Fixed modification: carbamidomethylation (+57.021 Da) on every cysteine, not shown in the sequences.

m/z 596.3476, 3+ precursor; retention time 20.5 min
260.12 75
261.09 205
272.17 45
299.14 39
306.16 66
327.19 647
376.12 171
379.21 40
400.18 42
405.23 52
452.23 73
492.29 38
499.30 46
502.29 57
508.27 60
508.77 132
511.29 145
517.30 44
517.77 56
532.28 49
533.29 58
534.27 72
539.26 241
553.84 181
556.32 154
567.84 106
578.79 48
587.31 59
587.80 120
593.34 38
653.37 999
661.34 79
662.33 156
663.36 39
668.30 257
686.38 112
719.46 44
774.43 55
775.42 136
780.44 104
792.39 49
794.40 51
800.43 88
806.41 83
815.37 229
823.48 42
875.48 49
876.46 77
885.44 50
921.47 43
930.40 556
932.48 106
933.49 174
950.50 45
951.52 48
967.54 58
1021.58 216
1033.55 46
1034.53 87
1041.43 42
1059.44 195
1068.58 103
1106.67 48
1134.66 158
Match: VKGLAHITGSGIPGNLPR (near certain)
Molecular formula: C79H135N25O22
Calculated mass: 1786.0214 Da
Precursor error: -0.2 ppm
Share of listed intensity explained: 41%
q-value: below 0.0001
Organism: Myxococcus xanthus
Observed mass: 1786.021 Da
Order not fixed by the main ion series: V1-K2, G3-I7, G9-S10, N15-L16, P17-R18
Ion assignments: y2 272.17, y6 2+ 327.19, int. GLAH 379.21, y4 499.30, b11-H2O 2+ 502.29, b11 2+ 511.29, y5 556.32, b12 2+ 567.84, y6 653.37, y14-H2O 2+ 686.38, b7 719.46, y16 2+ 780.44, y8 823.48, y10-NH3 950.50, y10 967.54, b11 1021.58, y11 1068.58, a12 1106.67, b12 1134.66

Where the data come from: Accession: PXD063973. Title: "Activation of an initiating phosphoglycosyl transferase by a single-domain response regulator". Derived from Myxococcus xanthus DK 1622. Sample details: strain: DK1622 background; material: cells. Digestion protease: trypsin. Instrument: Orbitrap Exploris 480; fragmentation: HCD.